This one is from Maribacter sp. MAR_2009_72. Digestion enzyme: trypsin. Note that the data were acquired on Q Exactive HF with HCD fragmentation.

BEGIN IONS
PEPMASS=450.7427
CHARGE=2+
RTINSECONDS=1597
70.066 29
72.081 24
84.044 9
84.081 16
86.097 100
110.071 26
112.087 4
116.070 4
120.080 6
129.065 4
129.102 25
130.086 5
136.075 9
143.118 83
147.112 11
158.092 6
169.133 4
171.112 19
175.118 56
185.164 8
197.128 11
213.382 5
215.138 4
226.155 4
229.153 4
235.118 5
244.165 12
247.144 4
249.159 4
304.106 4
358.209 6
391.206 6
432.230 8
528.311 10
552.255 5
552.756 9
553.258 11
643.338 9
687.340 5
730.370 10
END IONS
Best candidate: GLSDGLNPK
Conf.: very high
Modifications: none; Monoisotopic mass: 899.4712 Da; Explained intensity: 58%; Cleavages seen: 6 of 8; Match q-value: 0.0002; Observed mass: 899.471 Da
Peaks accounted for:
147.11 → y1
244.17 → y2
358.21 → y3
528.31 → y5
643.34 → y6
730.37 → y7
171.11 → b2
129.10 → y1-H2O
130.09 → y1-NH3
226.16 → y2-H2O
143.12 → a2
70.07 → immonium P
84.08 → immonium K-NH3
86.10 → immonium L/I